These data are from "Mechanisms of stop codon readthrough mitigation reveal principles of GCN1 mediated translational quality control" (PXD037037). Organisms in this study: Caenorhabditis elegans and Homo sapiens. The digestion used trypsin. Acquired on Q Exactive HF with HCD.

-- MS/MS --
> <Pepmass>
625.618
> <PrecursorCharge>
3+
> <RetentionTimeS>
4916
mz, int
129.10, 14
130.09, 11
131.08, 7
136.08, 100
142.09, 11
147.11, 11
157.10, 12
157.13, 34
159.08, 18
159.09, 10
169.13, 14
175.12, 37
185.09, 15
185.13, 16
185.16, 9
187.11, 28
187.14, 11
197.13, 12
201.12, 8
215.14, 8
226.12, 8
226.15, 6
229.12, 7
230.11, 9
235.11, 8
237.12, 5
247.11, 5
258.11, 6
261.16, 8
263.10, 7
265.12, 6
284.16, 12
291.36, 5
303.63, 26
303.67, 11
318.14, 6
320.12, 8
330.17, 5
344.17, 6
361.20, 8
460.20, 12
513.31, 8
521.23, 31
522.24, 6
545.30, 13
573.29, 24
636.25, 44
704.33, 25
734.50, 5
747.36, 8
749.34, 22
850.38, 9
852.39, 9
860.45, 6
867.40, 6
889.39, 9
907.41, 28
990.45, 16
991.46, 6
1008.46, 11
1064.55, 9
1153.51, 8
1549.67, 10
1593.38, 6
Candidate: K[+58.0055]GTDIMYTGTLDC[+57.0215]WR - fair
Interpreted peaks: 136.08 -> imm. Y, 636.25 -> y4, 175.12 -> y1, 521.23 -> y3, 907.41 -> y7, 704.33 -> b6, 573.29 -> b5, 749.34 -> y5, 159.08 -> internal GT, 990.45 -> y8-H2O, 197.13 -> internal TL-H2O, 460.20 -> b4, 187.14 -> internal TL-CO, 1008.46 -> y8, 159.09 -> imm. W, 889.39 -> y7-H2O, 850.38 -> y6, 226.12 -> b2-H2O, 361.20 -> y2, 215.14 -> internal TL, 1153.51 -> y9-H2O, 131.08 -> internal GT-CO, 344.17 -> y2-NH3, 265.12 -> internal YT, 867.40 -> b7, 247.11 -> internal YT-H2O, 237.12 -> internal YT-CO, 330.17 -> internal TDI